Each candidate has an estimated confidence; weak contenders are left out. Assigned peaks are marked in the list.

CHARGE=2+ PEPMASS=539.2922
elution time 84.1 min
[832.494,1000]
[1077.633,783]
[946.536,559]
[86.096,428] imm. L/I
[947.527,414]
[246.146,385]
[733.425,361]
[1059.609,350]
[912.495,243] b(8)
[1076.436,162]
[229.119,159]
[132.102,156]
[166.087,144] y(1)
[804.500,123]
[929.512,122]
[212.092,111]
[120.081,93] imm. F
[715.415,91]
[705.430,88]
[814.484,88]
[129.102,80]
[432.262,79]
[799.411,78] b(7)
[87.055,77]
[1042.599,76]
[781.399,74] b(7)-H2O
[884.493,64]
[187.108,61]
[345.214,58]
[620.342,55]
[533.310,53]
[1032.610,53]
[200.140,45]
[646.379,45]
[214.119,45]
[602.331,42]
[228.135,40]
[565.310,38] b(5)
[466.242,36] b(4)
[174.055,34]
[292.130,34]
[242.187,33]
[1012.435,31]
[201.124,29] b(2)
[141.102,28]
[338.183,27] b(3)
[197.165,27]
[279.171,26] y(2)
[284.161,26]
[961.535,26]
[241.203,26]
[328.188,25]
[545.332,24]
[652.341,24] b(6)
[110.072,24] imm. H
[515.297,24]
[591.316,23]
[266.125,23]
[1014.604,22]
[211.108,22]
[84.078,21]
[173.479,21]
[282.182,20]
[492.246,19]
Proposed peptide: SLHQVSFLF (very high, 99%)
Calculated monoisotopic mass: 1076.5655 Da; Backbone bonds with an ion: 7 of 8; Residues whose order the peaks leave open: S1-L2

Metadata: In terms of species, the sample is from Homo sapiens. The sample: run type: fraction series; strain: SK-N-MC expressing HLA-A*02:01; material: cells; health: Ewing sarcoma; treatment: untreated; extract: HLA class I peptides (bb7.2 immunoprecipitation); fraction: 7. Protease treatment was omitted before the peptides were measured. MS used: Orbitrap Fusion.